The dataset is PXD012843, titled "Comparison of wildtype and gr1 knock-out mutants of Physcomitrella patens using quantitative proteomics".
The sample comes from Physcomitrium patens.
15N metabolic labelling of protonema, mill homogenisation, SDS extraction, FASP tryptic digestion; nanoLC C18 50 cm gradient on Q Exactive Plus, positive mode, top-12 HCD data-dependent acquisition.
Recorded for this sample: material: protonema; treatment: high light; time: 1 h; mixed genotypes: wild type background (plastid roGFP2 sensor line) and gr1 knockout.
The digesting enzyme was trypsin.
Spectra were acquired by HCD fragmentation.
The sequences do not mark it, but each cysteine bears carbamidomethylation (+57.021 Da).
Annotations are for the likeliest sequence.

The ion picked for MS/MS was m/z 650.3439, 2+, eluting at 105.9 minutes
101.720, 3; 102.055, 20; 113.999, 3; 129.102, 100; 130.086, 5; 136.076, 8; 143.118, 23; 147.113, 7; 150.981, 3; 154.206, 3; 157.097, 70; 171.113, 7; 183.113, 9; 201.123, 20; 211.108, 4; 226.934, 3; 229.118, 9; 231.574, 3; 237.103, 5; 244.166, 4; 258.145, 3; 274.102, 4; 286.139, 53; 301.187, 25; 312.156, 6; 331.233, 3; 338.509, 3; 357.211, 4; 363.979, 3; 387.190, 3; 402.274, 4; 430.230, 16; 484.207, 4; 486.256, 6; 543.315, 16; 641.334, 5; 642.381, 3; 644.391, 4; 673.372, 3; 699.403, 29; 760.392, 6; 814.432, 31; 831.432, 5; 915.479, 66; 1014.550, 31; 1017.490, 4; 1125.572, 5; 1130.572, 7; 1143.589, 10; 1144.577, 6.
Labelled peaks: y1 +K 147.11, y2 +P 244.17, y3 +G 301.19, y4 +E 430.23, y5 +I 543.32, y6 +V 642.38, y7 +G 699.40, y8 +D 814.43, y9 +T 915.48, y10 +V 1014.55, y11 +E 1143.59, b2 +GV 157.10, b3 +E 286.14, b5 +VT 486.26, y1-NH3 130.09, y11-H2O 1125.57, a2 129.10, a3 258.15, p-H2O 2+ 641.33, int. VT-H2O 183.11, int. VT 201.12, int. VE-H2O 211.11, int. VE 229.12, int. TDG 274.10, Imm-E 102.06
Top candidate: GVEVTDGVIEGPK
Estimated confidence: 0.99
Calculated mass: 1298.6718 Da
Explained intensity: 81%
Precursor neutral mass: 1298.673 Da